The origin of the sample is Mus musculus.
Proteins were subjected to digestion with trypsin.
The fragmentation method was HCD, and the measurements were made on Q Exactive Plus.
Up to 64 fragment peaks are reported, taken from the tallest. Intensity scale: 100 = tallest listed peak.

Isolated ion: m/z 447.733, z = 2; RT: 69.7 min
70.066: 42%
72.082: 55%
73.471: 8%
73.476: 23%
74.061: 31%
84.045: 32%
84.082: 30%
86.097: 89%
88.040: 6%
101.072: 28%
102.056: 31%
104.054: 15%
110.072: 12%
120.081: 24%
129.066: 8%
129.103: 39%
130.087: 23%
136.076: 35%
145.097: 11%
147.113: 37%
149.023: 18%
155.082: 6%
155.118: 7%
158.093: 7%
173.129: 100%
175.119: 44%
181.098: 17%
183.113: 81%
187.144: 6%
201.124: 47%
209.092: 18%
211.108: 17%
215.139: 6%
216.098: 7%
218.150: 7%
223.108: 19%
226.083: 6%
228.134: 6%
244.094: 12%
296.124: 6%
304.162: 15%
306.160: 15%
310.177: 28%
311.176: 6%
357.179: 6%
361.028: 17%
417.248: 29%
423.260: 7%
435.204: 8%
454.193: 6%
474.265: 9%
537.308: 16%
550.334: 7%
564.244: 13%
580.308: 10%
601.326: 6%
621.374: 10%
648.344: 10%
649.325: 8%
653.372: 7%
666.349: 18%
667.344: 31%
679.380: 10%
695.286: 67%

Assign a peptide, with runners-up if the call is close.
EVENLYK
Certainty: 0.99

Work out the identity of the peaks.
147.113 → y1
310.177 → y2
423.260 → y3
537.308 → y4
666.349 → y5
129.103 → y1-18
130.087 → y1-17
648.344 → y5-18
649.325 → y5-17
211.108 → b2-18
454.193 → b4-18
102.056 → a1
201.124 → a2
357.179 → internal-ENL
72.082 → Imm-V
84.045 → Imm-E-18
84.082 → Imm-K-17
86.097 → Imm-L/I
136.076 → Imm-Y

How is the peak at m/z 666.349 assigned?
The ion y5 gives the peak at m/z 666.349; it corresponds to the last 5 residues (ENLYK), charge 1+.

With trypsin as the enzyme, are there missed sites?
There are none.